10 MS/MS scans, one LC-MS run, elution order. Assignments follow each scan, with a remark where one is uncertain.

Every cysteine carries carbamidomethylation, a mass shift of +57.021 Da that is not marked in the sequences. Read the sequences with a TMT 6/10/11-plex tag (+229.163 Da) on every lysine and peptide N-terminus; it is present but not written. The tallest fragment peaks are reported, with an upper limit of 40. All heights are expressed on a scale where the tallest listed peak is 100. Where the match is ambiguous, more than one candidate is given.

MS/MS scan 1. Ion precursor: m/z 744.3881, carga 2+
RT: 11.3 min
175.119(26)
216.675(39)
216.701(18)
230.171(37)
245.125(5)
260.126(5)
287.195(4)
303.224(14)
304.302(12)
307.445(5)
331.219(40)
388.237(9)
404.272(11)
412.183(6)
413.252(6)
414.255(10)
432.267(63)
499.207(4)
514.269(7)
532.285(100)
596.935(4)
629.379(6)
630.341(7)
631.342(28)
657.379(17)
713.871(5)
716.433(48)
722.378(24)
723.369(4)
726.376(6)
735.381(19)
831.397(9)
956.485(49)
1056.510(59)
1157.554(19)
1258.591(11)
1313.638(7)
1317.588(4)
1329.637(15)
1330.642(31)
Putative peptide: TTPQSPDAQASR
Reliability: 0.90
Other candidates: none
Matched intensity: 61%
Measured neutral mass: 1486.762 Da
Annotation: [(175.119, "y_1 +R"), (532.285, "y_5"), (831.397, "y_8 +SPD"), (1056.510, "y_10 +PQ"), (1157.554, "y_11 +T"), (331.219, "b_1 +T"), (432.267, "b_2 +T"), (657.379, "b_4 +PQ"), (956.485, "b_7 +SPD"), (245.125, "y_2-NH3"), (414.255, "b_2-H2O"), (303.224, "a_1"), (404.272, "a_2"), (735.381, "parent-H2O^2+"), (412.183, "int(PDAQ)"), (230.171, "cleaved tag")]

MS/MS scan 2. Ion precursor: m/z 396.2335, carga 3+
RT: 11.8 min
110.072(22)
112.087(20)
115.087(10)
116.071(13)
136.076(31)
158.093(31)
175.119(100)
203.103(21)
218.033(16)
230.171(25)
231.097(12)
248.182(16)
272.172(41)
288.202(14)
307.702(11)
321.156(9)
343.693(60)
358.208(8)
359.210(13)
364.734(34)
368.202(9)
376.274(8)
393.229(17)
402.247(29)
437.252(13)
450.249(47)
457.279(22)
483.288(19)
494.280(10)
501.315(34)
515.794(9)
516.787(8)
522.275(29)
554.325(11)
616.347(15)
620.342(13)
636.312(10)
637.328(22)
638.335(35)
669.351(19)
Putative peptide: RGGADVNIR
Reliability: 0.99
Other candidates: none
Matched intensity: 50%
Measured neutral mass: 1185.679 Da
Annotation: [(175.119, "y_1 +R"), (288.202, "y_2 +I"), (402.247, "y_3 +N"), (501.315, "y_4 +V"), (616.347, "y_5 +D"), (343.693, "b_5^2+"), (393.229, "b_6^2+ +V"), (450.249, "b_7^2+ +N"), (158.093, "y_1-NH3"), (483.288, "b_3-NH3"), (554.325, "b_4-NH3"), (669.351, "b_5-NH3"), (112.087, "imm. R-NH3"), (230.171, "cleaved tag")]

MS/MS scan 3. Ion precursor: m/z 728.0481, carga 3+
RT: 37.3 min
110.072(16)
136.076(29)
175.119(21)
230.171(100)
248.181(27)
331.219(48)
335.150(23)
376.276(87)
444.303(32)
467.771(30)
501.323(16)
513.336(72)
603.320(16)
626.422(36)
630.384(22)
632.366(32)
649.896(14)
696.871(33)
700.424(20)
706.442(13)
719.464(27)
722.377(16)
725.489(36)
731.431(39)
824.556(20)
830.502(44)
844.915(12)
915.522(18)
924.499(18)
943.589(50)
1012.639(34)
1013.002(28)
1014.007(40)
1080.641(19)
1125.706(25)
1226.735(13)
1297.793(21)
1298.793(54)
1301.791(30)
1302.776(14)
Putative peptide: TMENVESLDKLECR
Reliability: 0.90
Other candidates: none
Matched intensity: 21%
Measured neutral mass: 2181.122 Da
Annotation: [(175.119, "y_1 +R"), (335.150, "y_2 +C"), (467.771, "y_5^2+ +KLE"), (331.219, "b_1 +T"), (924.499, "b_12^2+"), (722.377, "parent-NH3^3+"), (230.171, "cleaved tag")]

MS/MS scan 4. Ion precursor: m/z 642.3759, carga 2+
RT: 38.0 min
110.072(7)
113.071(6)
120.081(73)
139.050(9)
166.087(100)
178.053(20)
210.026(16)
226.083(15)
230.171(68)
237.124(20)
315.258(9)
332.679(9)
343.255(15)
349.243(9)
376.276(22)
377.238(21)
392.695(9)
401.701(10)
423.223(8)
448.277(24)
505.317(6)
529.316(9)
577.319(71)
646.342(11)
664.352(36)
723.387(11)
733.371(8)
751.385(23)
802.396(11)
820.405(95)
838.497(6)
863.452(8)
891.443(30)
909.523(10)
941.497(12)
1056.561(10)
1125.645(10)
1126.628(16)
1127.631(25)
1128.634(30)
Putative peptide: IMGETFK
Reliability: 0.55
Other candidates: none
Measured neutral mass: 1282.737 Da
Annotation: [(376.276, "y_1 +K"), (941.497, "y_6"), (343.255, "b_1 +I"), (315.258, "a_1"), (120.081, "imm. F"), (230.171, "cleaved tag")]

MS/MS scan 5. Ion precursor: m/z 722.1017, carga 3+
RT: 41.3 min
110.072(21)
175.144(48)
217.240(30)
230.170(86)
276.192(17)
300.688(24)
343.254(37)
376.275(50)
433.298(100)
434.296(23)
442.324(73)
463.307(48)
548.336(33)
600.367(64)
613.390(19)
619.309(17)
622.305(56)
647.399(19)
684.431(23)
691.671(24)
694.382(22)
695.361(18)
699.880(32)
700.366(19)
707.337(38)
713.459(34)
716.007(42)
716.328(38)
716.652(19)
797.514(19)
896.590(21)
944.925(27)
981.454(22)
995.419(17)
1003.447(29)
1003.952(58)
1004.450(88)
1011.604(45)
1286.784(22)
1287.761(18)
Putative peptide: LVPLNTQSQQLIHSK
Reliability: 0.90
Other candidates: none
Matched intensity: 30%
Measured neutral mass: 2163.283 Da
Annotation: [(376.275, "y_1 +K"), (463.307, "y_2 +S"), (600.367, "y_3 +H"), (300.688, "y_3^2+"), (713.459, "y_4 +I"), (343.254, "b_1 +L"), (442.324, "b_2 +V"), (110.072, "imm. H"), (230.170, "cleaved tag")]

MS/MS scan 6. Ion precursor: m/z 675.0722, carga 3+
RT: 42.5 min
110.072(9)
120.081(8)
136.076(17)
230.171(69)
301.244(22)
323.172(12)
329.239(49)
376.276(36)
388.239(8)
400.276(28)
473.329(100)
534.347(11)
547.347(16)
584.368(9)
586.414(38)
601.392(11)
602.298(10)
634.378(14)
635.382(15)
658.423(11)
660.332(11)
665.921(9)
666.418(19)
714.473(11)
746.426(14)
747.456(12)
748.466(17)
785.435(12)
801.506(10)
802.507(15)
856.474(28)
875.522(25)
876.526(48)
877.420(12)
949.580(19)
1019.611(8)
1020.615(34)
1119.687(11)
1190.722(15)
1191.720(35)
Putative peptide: LAEGGQAPAATLQPLK
Reliability: 0.90
Other candidates: none
Matched intensity: 24%
Measured neutral mass: 2022.195 Da
Annotation: [(376.276, "y_1 +K"), (586.414, "y_3 +PL"), (714.473, "y_4 +Q"), (584.368, "y_9^2+"), (785.435, "b_6"), (856.474, "b_7 +A"), (230.171, "cleaved tag")]
Another precursor seems to contribute: VAFSLQPK [z=2] - b_2 400.276, y_2 473.329, b_3 547.347, y_3 601.392, b_4 634.378, b_5 747.456, y_5 801.506, b_6 875.522, y_7 1019.611

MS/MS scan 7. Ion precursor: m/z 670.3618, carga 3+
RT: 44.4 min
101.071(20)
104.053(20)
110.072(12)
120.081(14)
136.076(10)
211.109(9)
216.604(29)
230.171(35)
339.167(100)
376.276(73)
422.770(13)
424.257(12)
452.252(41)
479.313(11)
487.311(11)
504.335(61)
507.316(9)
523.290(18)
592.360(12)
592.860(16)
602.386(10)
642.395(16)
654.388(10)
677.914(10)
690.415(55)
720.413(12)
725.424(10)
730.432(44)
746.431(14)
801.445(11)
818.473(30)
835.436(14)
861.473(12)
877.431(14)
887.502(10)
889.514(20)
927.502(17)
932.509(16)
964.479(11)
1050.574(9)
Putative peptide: ASTLQMALEDSEQK
Reliability: 0.99
Other candidates: none
Matched intensity: 38%
Measured neutral mass: 2008.064 Da
Annotation: [(376.276, "y_1 +K"), (504.335, "y_2 +Q"), (720.413, "y_4 +SE"), (835.436, "y_5 +D"), (964.479, "y_6 +E"), (730.432, "b_5"), (861.473, "b_6 +M"), (932.509, "b_7 +A"), (487.311, "y_2-NH3"), (101.071, "imm. Q"), (104.053, "imm. M"), (230.171, "cleaved tag")]

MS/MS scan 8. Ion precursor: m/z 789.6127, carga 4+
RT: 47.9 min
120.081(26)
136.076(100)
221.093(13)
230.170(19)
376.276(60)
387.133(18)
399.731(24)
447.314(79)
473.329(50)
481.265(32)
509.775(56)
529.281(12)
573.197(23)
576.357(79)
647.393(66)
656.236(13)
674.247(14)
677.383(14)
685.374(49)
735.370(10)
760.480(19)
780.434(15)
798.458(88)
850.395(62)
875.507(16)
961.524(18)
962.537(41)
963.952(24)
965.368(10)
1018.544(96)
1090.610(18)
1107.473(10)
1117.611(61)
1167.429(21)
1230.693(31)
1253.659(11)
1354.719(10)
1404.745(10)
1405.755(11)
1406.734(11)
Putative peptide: DFGWDPCFQPDGYEQTYAEM(+15.99)PK
Reliability: 0.60
Other candidates: none
Measured neutral mass: 3154.422 Da
Annotation: [(376.276, "y_1 +K"), (473.329, "y_2 +P"), (735.370, "b_4"), (850.395, "b_5 +D"), (1107.473, "b_7 +PC"), (120.081, "imm. F"), (136.076, "imm. Y"), (230.170, "cleaved tag")]
Another precursor seems to contribute: SPDVGLYGVIPECGETYQSDLAEAK [z=4] - y_2 447.314, b_3 529.281, y_3 576.357, y_4 647.393, b_5 685.374, y_5 760.480, b_6 798.458, y_6 875.507, b_7 961.524, y_7 962.537, b_8 1018.544, b_9 1117.611, b_10 1230.693, y_9 1253.659

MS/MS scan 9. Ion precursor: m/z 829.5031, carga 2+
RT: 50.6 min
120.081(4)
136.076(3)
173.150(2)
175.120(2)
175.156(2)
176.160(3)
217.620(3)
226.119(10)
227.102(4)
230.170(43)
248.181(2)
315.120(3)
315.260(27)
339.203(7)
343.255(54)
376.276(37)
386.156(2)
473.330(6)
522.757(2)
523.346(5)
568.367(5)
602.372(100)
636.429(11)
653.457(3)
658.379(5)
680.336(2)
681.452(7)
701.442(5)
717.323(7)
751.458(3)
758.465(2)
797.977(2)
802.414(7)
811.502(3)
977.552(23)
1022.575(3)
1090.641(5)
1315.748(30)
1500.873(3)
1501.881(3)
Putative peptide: IPQLPEDLFK
Reliability: 0.99
Other candidates: none
Matched intensity: 63%
Measured neutral mass: 1656.992 Da
Annotation: [(376.276, "y_1 +K"), (523.346, "y_2 +F"), (636.429, "y_3 +L"), (751.458, "y_4 +D"), (977.552, "y_6 +PE"), (1090.641, "y_7 +L"), (1315.748, "y_9 +PQ"), (658.379, "y_9^2+"), (343.255, "b_1 +I"), (568.367, "b_3 +PQ"), (681.452, "b_4 +L"), (1022.575, "b_7 +PED"), (315.260, "a_1"), (653.457, "a_4"), (226.119, "int(PQ)"), (227.102, "int(PE)"), (339.203, "int(PQL)"), (120.081, "imm. F"), (230.170, "cleaved tag")]

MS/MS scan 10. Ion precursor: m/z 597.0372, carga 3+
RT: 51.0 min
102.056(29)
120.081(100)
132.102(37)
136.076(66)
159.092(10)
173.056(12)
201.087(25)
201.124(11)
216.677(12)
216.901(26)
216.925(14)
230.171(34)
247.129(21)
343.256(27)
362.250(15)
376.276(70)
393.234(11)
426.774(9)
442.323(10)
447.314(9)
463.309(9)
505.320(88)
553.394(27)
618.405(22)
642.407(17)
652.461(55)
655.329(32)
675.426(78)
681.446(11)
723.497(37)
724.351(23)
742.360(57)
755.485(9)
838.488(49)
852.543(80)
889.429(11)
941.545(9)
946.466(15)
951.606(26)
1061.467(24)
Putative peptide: IPLVAEVYGIEK
Reliability: 0.99
Other candidates: none
Matched intensity: 58%
Measured neutral mass: 1788.090 Da
Annotation: [(376.276, "y_1 +K"), (505.320, "y_2 +E"), (618.405, "y_3 +I"), (675.426, "y_4 +G"), (838.488, "y_5 +Y"), (343.256, "b_1 +I"), (553.394, "b_3 +PL"), (652.461, "b_4 +V"), (723.497, "b_5 +A"), (852.543, "b_6 +E"), (951.606, "b_7 +V"), (201.087, "int(AE)"), (102.056, "imm. E"), (136.076, "imm. Y"), (230.171, "cleaved tag")]

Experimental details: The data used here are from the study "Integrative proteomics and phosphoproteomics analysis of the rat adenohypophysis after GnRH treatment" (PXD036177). Sample organism: Rattus norvegicus. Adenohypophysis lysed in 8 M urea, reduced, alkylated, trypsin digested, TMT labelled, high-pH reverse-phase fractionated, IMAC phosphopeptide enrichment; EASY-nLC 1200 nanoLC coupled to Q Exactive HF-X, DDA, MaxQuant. Sample details: material: adenohypophysis; multiplexed conditions: negative control and GnRH (gonadorelin) treated. Digest: trypsin. These are HCD spectra.